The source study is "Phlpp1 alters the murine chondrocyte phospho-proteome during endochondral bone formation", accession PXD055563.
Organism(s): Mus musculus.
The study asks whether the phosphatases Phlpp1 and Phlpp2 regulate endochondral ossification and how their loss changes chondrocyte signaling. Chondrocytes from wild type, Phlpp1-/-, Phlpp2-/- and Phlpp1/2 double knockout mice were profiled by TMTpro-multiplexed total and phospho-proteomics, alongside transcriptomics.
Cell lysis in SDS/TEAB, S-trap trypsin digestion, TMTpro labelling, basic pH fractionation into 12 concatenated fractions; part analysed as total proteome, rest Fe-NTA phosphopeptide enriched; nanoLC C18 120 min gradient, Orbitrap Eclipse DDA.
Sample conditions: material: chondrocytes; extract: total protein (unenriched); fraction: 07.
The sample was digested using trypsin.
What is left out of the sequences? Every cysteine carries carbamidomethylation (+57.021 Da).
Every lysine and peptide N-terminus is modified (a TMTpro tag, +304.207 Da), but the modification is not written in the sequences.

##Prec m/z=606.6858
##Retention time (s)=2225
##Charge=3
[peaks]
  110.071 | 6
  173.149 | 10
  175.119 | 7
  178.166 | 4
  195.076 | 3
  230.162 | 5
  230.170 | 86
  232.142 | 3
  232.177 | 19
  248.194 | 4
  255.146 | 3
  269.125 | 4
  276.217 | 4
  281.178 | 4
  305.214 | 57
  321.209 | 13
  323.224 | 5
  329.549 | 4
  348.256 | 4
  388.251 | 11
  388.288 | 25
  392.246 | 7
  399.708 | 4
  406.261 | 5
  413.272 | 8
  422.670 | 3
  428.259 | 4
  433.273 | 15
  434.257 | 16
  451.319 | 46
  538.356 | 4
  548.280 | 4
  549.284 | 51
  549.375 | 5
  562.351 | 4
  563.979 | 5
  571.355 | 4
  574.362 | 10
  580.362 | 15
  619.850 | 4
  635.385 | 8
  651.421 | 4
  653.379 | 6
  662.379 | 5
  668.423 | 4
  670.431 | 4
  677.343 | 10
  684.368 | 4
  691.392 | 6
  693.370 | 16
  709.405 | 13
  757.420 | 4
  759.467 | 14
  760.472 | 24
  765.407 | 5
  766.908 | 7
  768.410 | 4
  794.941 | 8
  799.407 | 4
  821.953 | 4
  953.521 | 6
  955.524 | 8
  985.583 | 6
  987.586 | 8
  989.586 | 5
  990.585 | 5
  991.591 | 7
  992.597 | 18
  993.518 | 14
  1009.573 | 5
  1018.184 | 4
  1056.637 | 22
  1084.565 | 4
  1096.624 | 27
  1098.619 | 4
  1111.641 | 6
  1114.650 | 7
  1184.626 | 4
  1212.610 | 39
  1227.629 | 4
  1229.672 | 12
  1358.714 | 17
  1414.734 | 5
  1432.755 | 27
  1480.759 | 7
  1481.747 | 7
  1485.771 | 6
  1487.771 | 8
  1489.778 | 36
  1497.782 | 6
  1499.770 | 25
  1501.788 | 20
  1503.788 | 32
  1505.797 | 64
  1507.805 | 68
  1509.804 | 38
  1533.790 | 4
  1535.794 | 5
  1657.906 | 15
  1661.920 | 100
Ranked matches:
1. EDQKEEK	highly likely
Mods: only the fixed ones; Elemental formula: C60[13C]21H135N13[15N]6O26; Explained intensity: 18%; Cleavages seen: 6 of 6; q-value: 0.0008; Precursor neutral mass: 1817.036 Da
Peak identities: 305.214: intact tag, 406.261: a1, 434.257: b1, 451.319: y1, 549.284: b2, 562.351: y2-H2O, 571.355: y4²⁺, 580.362: y2, 619.850: b5²⁺, 635.385: y5²⁺, 677.343: b3, 684.368: b6²⁺, 691.392: y3-H2O, 709.405: y3